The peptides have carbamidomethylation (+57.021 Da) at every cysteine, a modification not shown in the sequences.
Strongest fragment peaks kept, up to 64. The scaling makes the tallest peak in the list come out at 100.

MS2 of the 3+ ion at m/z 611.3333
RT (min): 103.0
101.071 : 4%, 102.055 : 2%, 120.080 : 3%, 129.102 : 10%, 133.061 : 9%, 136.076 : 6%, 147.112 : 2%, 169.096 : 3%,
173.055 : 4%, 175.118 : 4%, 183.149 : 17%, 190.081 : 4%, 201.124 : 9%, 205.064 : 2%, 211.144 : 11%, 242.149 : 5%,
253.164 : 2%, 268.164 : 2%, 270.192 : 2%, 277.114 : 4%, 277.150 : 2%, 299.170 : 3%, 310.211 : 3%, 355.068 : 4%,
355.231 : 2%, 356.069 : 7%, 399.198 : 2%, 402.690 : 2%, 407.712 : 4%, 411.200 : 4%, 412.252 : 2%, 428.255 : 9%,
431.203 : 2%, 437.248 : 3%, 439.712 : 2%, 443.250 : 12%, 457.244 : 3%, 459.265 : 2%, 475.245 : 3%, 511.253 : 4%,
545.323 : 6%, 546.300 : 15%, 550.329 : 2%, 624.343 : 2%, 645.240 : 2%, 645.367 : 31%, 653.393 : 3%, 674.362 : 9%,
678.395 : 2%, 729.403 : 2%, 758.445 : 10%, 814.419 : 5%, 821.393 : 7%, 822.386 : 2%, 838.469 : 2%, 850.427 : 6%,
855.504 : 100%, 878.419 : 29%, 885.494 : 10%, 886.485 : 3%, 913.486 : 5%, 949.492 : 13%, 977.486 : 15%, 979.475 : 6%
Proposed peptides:
1. LRFQEM(ox)GVPIVSNIGR | secure, 99%
Modified residues: oxidation on M6; Mass error: +0.3 ppm; Share of listed intensity explained: 69%; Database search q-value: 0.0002; Source protein: Small ribosomal subunit protein bS1m (MRP51, Q02950); Taxon: Saccharomyces cerevisiae; Residues the ladder does not order: L1-R2, F3-Q4, N13-G15
Marked peaks:
101.071: immonium Q
102.055: immonium E
120.080: immonium F
175.118: y1
183.149: int. PI-CO
205.064: int. M(ox)G
211.144: int. PI
253.164: b2-NH3
270.192: b2
310.211: int. VPI
402.690: b6-NH3++
411.200: b6++
428.255: y8++
431.203: b7-NH3++
439.712: b7++
459.265: y4
545.323: b4
546.300: y5
645.367: y6
674.362: b5
758.445: y7
814.419: b7-CH4SO
821.393: b6
838.469: y8-NH3
850.427: a7
855.504: y8
878.419: b7
913.486: b8-CH4SO
949.492: a8
977.486: b8

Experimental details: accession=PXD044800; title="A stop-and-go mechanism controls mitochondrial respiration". Organism: Saccharomyces cerevisiae. Sample conditions: material: mitochondria. For digestion, trypsin was used. MS instrument: Orbitrap Exploris 480.